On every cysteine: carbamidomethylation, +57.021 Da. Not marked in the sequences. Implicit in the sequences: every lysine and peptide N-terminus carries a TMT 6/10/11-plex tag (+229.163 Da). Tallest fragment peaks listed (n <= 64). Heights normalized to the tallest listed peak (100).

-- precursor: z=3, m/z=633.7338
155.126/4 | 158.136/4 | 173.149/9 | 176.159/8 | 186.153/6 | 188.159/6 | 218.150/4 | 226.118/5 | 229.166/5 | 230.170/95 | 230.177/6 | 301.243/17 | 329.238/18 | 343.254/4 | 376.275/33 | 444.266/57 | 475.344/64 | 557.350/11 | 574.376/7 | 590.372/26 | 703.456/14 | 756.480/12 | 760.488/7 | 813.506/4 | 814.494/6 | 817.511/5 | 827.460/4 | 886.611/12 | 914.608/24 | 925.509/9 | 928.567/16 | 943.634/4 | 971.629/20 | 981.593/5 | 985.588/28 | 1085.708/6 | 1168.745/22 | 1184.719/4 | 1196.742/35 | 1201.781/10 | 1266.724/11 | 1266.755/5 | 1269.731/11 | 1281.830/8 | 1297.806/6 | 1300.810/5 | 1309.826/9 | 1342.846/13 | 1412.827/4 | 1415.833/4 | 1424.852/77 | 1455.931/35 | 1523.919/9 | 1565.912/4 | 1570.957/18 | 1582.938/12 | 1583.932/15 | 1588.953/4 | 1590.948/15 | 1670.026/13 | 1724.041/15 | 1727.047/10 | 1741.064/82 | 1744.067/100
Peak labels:
PQ internal: 226.118
cleaved tag: 230.170
a1: 301.243
b1: 329.238
y1: 376.275
b2: 444.266
y2: 475.344
b3: 557.350
y3: 590.372
y4: 703.456
y5-H2O: 813.506
y5-NH3: 814.494
a4: 886.611
b4: 914.608
y6: 928.567
a5: 943.634
b5: 971.629
y7: 985.588
a7: 1168.745
b7: 1196.742
a8: 1281.830
b8: 1309.826
y8: 1342.846
b9: 1424.852
y9: 1455.931
b10: 1523.919
y10: 1570.957
Sequence: VDLKGPQIDVK (high, 99%)
Modifications: only the fixed ones
Calculated monoisotopic mass: 1898.1809 Da
Source protein: Protein AHNAK2 (AHNAK2, Q8IVF2)
Measured neutral mass: 1898.180 Da
Order taken from the database: P6-Q7

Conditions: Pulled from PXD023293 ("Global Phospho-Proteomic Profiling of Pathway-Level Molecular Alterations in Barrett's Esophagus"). The sample was prepared from Homo sapiens. Sample conditions: material: esophageal biopsy; multiplexed: Barrett's esophagus, paired adjacent normal and non-Barrett's control biopsies. The proteins had been digested by trypsin. The mass spectrometer was Q Exactive HF-X. The peak lists were processed by MaxQuant, which moves fragments of known charge to their 1+ m/z.